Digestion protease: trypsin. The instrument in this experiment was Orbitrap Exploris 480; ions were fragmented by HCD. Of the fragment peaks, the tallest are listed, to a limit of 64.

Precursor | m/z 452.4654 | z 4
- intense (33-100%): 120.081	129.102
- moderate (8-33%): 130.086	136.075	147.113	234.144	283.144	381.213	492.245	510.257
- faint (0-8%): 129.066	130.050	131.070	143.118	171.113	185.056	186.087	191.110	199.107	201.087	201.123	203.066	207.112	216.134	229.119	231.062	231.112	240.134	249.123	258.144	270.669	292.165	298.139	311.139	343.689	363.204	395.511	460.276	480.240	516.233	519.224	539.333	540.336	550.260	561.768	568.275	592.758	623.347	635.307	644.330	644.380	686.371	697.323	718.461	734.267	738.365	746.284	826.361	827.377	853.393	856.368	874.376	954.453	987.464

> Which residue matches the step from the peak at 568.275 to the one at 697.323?
Observed 129.048, residue mass 129.043, matched to glutamate (E).

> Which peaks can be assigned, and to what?
imm F: 120.081
y1-18: 129.102
y1-17: 130.086
imm Y: 136.075
y1: 147.113
y3^2: 191.110
int. DL-28: 201.123
int. N(+0.98)D-28: 203.066
y2-18: 216.134
int. DL: 229.119
int. N(+0.98)D: 231.062
y2: 234.144
int. KE-18: 240.134
int. KE: 258.144
a2: 283.144
int. YK: 292.165
b2: 311.139
y3-18: 363.204
y3: 381.213
b9^3: 395.511
y4-18: 492.245
y4: 510.257
int. KEEE: 516.233
b4-18: 550.260
b4: 568.275
b9^2: 592.758
b5: 697.323
y6: 738.365
b6: 826.361
y7: 853.393
b7: 954.453

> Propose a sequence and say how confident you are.
FYKEEEKN(+0.98)DLEFSK (secure)

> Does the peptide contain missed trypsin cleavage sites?
2 altogether: after K3 and K7.

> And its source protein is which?
Phosphoglycerate kinase (AXG93_1543s1030, A0A176VXE6), residues 220 to 233.

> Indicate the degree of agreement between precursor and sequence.
Calculated m/z: 452.4663; error: -1.9 ppm.

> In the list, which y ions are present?
y1, y2, y3, y4, y6 and y7.